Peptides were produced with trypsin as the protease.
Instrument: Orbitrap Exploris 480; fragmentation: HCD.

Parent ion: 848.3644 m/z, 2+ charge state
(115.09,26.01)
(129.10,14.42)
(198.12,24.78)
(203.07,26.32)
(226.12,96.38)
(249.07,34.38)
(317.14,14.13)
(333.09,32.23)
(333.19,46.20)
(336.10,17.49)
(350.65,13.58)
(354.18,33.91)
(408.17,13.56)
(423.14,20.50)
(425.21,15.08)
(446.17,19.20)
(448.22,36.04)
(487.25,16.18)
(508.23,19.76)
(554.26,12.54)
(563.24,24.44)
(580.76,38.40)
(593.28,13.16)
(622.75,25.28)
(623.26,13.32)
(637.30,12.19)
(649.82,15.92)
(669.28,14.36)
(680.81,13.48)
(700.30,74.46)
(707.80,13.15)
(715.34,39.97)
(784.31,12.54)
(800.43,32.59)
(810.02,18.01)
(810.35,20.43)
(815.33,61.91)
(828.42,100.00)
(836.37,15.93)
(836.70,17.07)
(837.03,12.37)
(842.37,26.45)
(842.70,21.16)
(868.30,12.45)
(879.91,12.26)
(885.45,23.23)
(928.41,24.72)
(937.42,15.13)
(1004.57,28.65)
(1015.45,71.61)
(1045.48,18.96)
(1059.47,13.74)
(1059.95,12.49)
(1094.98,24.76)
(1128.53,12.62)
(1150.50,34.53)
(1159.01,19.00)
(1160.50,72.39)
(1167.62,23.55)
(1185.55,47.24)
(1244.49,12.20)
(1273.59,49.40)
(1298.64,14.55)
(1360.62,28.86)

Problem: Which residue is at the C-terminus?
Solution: It is aspartate (D).

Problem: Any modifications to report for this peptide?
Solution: Reportable modification: yes; carbamidomethylation on C1 and carbamidomethylation on C9.

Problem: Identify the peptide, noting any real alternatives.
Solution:
1. C(cam)RLGPMIGC(cam)DLSSDD (secure, 99%)

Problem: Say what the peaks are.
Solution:
249.07,y2
317.14,b2
333.09,int. GC(cam)D
336.10,y3
423.14,y4
446.17,int. IGC(cam)D
487.25,b4
580.76,b10++
637.30,b11++
680.81,b12++
715.34,b6
800.43,a7
828.42,b7
868.30,y8
885.45,b8
1045.48,b9
1160.50,b10
1273.59,b11
1360.62,b12

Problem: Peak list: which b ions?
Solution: b2, b4, b6, b7, b8, b9, b10, b11 and b12.